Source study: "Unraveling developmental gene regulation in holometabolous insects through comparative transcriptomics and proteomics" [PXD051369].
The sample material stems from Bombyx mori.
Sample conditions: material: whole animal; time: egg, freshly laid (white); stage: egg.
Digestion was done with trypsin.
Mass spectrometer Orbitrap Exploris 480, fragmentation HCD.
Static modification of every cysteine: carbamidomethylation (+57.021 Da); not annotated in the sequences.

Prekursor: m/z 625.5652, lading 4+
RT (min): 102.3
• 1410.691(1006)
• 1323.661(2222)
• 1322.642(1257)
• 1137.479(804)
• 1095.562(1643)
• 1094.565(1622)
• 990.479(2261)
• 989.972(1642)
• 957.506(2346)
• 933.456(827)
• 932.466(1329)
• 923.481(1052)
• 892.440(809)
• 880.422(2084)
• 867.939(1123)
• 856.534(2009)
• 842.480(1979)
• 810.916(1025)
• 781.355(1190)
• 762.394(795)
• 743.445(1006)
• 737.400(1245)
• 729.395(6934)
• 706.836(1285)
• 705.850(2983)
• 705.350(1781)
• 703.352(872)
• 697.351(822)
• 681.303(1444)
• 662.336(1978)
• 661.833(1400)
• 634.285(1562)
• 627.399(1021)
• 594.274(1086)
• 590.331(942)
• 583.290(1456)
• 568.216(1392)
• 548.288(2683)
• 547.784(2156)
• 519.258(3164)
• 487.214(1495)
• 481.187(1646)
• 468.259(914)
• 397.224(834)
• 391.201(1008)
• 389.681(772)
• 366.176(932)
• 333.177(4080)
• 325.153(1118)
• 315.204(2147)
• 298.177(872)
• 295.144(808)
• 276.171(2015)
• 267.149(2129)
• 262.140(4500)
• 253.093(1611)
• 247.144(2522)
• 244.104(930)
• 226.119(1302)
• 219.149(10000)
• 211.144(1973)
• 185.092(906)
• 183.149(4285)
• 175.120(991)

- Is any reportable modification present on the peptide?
  No, none to report.

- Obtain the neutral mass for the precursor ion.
  2498.232 Da, obtained as 4 × (m/z − 1.00728).

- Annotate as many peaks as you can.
  m/z 219.149: a2
m/z 729.395: y6
m/z 262.140: y2
m/z 183.149: int. PI-CO
m/z 333.177: y3
m/z 519.258: y4
m/z 705.850: y12++ 13C
m/z 548.288: y9++ 13C
m/z 247.144: b2
m/z 957.506: y8
m/z 547.784: y9++
m/z 267.149: int. FF-CO
m/z 880.422: b8
m/z 276.171: int. FK
m/z 842.480: y7
m/z 662.336: y11++ 13C
m/z 211.144: int. PI
m/z 705.350: y12++
m/z 481.187: int. PMHD
m/z 1095.562: y9 13C
m/z 1094.565: y9
m/z 253.093: int. HD
m/z 583.290: int. PLWAD
m/z 661.833: y11++
m/z 594.274: int. PMHDI
m/z 391.201: int. FKD
m/z 366.176: int. HDI
m/z 468.259: int. PLWA
m/z 185.092: int. SP
m/z 703.352: b13++
m/z 298.177: int. PIS
m/z 397.224: int. PLW
m/z 295.144: int. FF

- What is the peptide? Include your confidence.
  - VFFKDEGGPISPMHDIPLWADK (99%)

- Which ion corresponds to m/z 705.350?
  m/z 705.350 is y12++: the last 12 residues (SPMHDIPLWADK), charge 2+.

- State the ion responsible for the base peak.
  Identity of m/z 219.149: a2 - the first 2 residues (VF), charge 1+, minus CO.

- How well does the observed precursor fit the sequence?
  By calculation the m/z is 625.5649, which means an error of +0.5 ppm.

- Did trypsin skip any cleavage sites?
  1: after K4.